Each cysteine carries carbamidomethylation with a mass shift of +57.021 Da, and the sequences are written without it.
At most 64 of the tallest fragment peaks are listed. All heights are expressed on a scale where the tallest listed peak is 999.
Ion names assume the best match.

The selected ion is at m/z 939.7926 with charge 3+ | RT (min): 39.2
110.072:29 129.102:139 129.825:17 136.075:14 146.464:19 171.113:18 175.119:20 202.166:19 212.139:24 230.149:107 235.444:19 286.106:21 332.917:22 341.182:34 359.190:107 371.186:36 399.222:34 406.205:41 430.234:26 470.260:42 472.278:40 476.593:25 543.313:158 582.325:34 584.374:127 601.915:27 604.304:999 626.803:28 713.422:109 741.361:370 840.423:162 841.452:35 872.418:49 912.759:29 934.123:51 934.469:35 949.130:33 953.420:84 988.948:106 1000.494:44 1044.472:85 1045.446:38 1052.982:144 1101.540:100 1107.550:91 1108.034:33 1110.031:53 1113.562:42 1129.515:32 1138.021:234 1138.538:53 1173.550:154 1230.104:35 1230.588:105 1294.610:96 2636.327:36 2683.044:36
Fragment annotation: {"y1": 175.119, "y4": 406.205, "y6": 604.304, "y7": 741.361, "y7 2+": 371.186, "y8": 840.423, "y10": 1101.540, "y11": 1230.588, "y18 2+": 953.420, "y19 2+": 988.948, "y20 2+": 1052.982, "y22 2+": 1138.021, "y23 2+": 1173.550, "y24 2+": 1230.104, "y25 2+": 1294.610, "b2": 230.149, "b3": 359.190, "b4": 472.278, "b5": 543.313, "b7": 713.422, "b21 2+": 1107.550, "y20-NH3 2+": 1044.472, "y22-NH3 2+": 1129.515, "b2-H2O": 212.139, "b3-H2O": 341.182, "b6-H2O": 582.325, "parent-NH3 3+": 934.123, "GL internal": 171.113, "imm. H": 110.072}
Top hit: TKELAGLQASGTEAETENFVHPTGSSR
Chance of being right: 0.99
Mods: none
Elemental formula: C118H189N35O45
Calculated monoisotopic mass: 2816.3577 Da
Share of listed intensity explained: 77%
Bond coverage: 14 of 26
Stretches of unproven order: T1-K2, G6-L7, S10-T16, N18-F19, P22-T23, G24-S26

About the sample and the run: Material from Homo sapiens was analysed. The proteins underwent trypsin digestion. Fragmentation | HCD.